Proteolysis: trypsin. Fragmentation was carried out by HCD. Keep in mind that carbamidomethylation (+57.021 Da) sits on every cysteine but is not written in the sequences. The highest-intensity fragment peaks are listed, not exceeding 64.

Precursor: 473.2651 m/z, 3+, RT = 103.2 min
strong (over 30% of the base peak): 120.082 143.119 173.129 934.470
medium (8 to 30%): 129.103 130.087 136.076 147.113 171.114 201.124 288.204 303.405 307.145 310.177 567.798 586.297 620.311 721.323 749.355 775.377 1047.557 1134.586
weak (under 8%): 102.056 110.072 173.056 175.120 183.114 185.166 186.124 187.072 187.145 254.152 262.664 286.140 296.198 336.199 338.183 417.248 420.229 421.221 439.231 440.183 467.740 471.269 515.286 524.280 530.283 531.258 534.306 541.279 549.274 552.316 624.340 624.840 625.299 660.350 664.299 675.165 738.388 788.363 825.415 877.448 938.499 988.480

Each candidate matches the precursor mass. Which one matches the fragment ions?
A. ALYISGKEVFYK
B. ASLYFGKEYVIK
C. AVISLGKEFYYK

C, namely AVISLGKEFYYK.

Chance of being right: 99%
Peak assignments:
| m/z | ion |
|---|---|
| 147.11 | y1+ +K |
| 310.18 | y2+ +Y |
| 620.31 | y4+ +FY |
| 749.36 | y5+ +E |
| 877.45 | y6+ +K |
| 439.23 | y6++ |
| 934.47 | y7+ +G |
| 467.74 | y7++ |
| 1047.56 | y8+ +L |
| 524.28 | y8++ |
| 1134.59 | y9+ +S |
| 567.80 | y9++ |
| 624.34 | y10++ +I |
| 171.11 | b2+ +AV |
| 129.10 | y1-H2O+ |
| 130.09 | y1-NH3+ |
| 143.12 | a2+ |
| 186.12 | int GK |
| 440.18 | int EFY |
| 102.06 | imm E |
| 120.08 | imm F |
| 136.08 | imm Y |
| 624.84 | y10++ isotope |
Probable second peptide in the scan: SLHTLFGDELCK [z=3] - b2+ 201.12, y2+ 307.15, b3+ 338.18, y3+ 420.23, y4+ 549.27, b5+ 552.32, y5+ 664.30, y6+ 721.32